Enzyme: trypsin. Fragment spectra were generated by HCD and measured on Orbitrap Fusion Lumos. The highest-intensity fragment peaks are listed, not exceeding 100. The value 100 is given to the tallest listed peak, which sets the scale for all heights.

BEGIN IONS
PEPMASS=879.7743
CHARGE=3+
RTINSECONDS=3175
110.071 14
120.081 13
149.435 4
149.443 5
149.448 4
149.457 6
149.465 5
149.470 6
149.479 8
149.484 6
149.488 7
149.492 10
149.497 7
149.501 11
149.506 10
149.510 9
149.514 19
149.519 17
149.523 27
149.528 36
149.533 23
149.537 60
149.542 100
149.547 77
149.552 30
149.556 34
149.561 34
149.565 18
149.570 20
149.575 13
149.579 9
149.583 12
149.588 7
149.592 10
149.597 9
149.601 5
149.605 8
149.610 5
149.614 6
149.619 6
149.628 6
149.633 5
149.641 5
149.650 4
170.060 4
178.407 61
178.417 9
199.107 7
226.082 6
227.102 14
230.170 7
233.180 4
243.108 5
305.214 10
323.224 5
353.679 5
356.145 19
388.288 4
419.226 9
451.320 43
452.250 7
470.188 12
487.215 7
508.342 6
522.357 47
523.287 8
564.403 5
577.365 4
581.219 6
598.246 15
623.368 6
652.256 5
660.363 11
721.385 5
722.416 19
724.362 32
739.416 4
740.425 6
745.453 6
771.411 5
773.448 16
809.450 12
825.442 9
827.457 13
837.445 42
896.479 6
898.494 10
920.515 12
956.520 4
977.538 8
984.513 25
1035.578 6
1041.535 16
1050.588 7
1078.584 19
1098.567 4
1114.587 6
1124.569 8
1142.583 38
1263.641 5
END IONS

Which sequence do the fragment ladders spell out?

In neutral form, the 3+ precursor at m/z 879.7743 has a mass of 2636.301 Da.

Start at 19.018 (water plus a proton) and follow the y series from the C-terminus:
y1 451.320: +432.302 = K(+304.21)
y2 522.357: +71.037 = A
y 740.425: +218.068 = a gap that could be A + M(+15.99), or M + S
y 827.457: +87.032 = S
y 898.494: +71.037 = A
The whole peptide (MH+) lies 1738.81 above the last y ion, matching a gap that this step does not resolve

b ladder from the N-terminus, baseline proton = 1.007:
b1 452.250: +451.243 = M(+15.99) with the terminal +304.21
b2 523.287: +71.037 = A
b4 724.362: +201.075 = a gap that could be N + S
b5 837.445: +113.083 = L/I
b6 984.513: +147.068 = F
b7 1041.535: +57.022 = G
b8 1142.583: +101.048 = T

The complement of y 898.494 lies 597.24 from b 1142.583: a gap that this step does not resolve

Partial sequence: [TMTpro]-M[Oxidation]A[201.075 Da]LFGT[597.24 Da]AS[218.068 Da]AK[TMTpro]. Each L may be isoleucine.

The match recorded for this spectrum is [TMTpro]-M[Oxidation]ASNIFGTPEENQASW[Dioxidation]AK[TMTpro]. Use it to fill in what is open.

SN accounts for the 201.075 gap (calc. 201.075).
PEENQ accounts for the 597.24 gap (calc. 597.239).
W[Dioxidation] accounts for the 218.068 gap (calc. 218.069).
The peptide's calculated mass is 2636.304 Da.

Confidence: high
Annotated peaks:
451.320,y1 +K[TMTpro]
522.357,y2 +A
740.425,y3 +W[Dioxidation]
827.457,y4 +S
898.494,y5 +A
452.250,b1 +[TMTpro]-M[Oxidation]
523.287,b2 +A
724.362,b4 +SN
837.445,b5 +I
984.513,b6 +F
1041.535,b7 +G
1142.583,b8 +T
722.416,y3-H2O
809.450,y4-H2O
660.363,b4-CH4SO
773.448,b5-CH4SO
920.515,b6-CH4SO
977.538,b7-CH4SO
1078.584,b8-CH4SO
1124.569,b8-H2O
956.520,a6
1114.587,a8
356.145,internal-PEE
419.226,internal-IFGT
470.188,internal-PEEN
598.246,internal-PEENQ
120.081,imm F
305.214,cleaved tag